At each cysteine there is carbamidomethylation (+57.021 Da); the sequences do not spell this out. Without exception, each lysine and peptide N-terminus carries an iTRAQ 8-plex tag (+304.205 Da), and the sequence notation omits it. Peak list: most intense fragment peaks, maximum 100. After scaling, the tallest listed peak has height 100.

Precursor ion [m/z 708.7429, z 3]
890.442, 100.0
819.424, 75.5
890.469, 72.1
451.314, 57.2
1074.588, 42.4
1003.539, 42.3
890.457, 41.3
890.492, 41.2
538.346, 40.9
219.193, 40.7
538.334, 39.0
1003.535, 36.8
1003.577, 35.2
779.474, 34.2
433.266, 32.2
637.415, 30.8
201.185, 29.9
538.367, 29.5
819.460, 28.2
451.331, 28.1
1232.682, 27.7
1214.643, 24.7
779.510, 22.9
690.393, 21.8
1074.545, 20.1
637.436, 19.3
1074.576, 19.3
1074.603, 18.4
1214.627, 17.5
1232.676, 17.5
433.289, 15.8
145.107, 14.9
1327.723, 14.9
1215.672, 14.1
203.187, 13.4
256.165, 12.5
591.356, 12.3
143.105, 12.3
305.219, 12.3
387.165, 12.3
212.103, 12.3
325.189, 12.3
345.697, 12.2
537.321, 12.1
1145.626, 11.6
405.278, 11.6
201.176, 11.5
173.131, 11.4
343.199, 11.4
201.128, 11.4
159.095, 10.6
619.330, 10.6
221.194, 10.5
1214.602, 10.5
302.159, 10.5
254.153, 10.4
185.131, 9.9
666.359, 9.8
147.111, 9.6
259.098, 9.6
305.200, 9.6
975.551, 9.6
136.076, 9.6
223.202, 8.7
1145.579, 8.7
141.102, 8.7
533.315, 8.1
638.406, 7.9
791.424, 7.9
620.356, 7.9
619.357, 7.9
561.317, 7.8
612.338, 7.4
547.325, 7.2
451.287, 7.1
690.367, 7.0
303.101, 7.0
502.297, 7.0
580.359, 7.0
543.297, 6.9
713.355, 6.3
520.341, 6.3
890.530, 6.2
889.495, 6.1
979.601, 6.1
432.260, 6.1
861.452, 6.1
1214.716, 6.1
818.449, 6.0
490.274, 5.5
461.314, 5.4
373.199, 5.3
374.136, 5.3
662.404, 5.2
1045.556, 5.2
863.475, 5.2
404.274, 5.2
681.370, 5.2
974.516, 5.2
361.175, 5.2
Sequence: QWAEALAASIAAVSK
Confidence: very strong, 99%
Competing matches: none
Modifications: only the fixed ones
Formula: C82[13C]14H158N24[15N]2O27
Theoretical neutral mass: 2123.2200 Da
Backbone bonds with an ion: 13 of 14
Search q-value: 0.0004
Stretches of unproven order: none
Explained peaks: 256.165 (int(ALA)), 343.199 (int(LAAS)), 387.165 (int(WAE)), 405.278 (a1), 433.266 (b1), 451.314 (y1), 520.341 (y2-H2O), 538.346 (y2), 591.356 (a2), 619.357 (b2), 637.415 (y3), 662.404 (a3), 690.393 (b3), 779.474 (y5), 819.424 (b4), 890.469 (b5), 975.551 (a6), 979.601 (y7), 1003.539 (b6), 1074.588 (b7), 1145.626 (b8), 1214.643 (b9-H2O), 1232.676 (b9), 1327.723 (b10-H2O)

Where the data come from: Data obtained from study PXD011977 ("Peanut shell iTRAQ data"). Source species: Arachis hypogaea. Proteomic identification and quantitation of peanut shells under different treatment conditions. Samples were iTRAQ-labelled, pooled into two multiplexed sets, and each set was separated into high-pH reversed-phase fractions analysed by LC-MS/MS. Experimental condition: run type: fraction series; material: shell; extract: high-pH reversed-phase peptide fraction; itraq channels: mixed treatment conditions. The digesting enzyme was trypsin. The data come from TripleTOF 5600.